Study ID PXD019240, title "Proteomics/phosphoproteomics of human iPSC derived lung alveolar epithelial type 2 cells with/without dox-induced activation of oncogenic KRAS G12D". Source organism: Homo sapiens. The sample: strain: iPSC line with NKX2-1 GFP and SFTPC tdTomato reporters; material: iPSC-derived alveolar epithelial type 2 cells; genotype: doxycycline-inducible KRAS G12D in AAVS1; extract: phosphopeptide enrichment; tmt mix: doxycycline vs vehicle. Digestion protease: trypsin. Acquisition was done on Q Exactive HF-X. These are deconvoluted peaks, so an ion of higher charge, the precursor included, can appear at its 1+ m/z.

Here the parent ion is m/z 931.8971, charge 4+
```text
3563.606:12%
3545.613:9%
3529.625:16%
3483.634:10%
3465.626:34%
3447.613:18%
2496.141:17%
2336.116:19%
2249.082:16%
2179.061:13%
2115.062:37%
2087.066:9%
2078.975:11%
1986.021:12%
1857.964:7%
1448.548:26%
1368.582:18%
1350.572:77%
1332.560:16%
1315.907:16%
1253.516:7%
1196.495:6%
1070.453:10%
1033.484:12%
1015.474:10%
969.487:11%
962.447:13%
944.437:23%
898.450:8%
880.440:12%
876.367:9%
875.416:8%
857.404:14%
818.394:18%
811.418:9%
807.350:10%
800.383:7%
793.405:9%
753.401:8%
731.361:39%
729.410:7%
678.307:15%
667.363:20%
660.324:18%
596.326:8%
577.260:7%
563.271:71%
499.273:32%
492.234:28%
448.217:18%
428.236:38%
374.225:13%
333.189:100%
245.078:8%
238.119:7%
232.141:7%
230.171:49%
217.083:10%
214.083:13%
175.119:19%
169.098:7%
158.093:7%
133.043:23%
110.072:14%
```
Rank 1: (+229.16)-M(+15.99)DAPASGSAC(+57.02)SGLNK(+229.16)QEPGGS(+79.97)HGS(+79.97)ETEDTGR
How sure: 0.65
Runners-up: (+229.16)-M(+15.99)DAPASGSAC(+57.02)S(+79.97)GLNK(+229.16)QEPGGSHGS(+79.97)ETEDTGR - 0.35
These differ only in where the modification sits.
Taxon: Homo sapiens
Annotation under the best match: 175.119: y1; 232.141: y2; 333.189: y3; 448.217: y4; 577.260: y5; 678.307: y6; 807.350: y7; 492.234: b2; 563.271: b3; 660.324: b4; 731.361: b5; 818.394: b6; 875.416: b7; 962.447: b8; 1033.484: b9; 2179.061: b17; 158.093: y1-NH3; 876.367: y8-H3PO4; 1070.453: y10-H3PO4; 1448.548: y14-H3PO4; 428.236: b2-CH4SO; 499.273: b3-CH4SO; 596.326: b4-CH4SO; 667.363: b5-CH4SO; 800.383: b6-H2O; 811.418: b7-CH4SO; 857.404: b7-H2O; 898.450: b8-CH4SO; 944.437: b8-H2O; 969.487: b9-CH4SO; 1015.474: b9-H2O; 1857.964: b15-CH4SO; 1986.021: b16-CH4SO; 2115.062: b17-CH4SO; 169.098: internal AP; 217.083: internal DT; 245.078: internal ED; 729.410: internal NK(+229.16)QE; 110.072: imm H; 133.043: imm C(cam); 230.171: intact tag